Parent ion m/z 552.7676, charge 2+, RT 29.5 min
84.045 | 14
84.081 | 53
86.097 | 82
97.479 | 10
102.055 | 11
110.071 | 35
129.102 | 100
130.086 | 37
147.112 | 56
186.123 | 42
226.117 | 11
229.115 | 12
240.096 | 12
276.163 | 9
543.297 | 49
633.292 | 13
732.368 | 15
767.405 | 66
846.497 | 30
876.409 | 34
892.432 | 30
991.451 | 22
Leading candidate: IDGSVNNETR
Certainty: 98%
PTMs: none; Monoisotopic mass: 1103.5207 Da; Precursor mass error: -0.1 ppm; Share of listed intensity explained: 28%; Cleavages seen: 5 of 9; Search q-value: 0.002; Protein's organism: Saccharomyces cerevisiae; Precursor neutral mass: 1103.521 Da
What each peak is: 84.05 [immonium E-H2O]; 86.10 [immonium L/I]; 102.06 [immonium E]; 229.12 [b2]; 276.16 [y2]; 633.29 [y5]; 732.37 [y6]; 876.41 [y8]; 991.45 [y9]

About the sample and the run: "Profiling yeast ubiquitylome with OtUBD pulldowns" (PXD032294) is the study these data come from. The sample is from Saccharomyces cerevisiae. Sample details: material: whole cell lysate, affinity pulldown eluate; medium: YPD; time: mid-exponential phase. The digest was prepared with trypsin. Recorded on Q Exactive.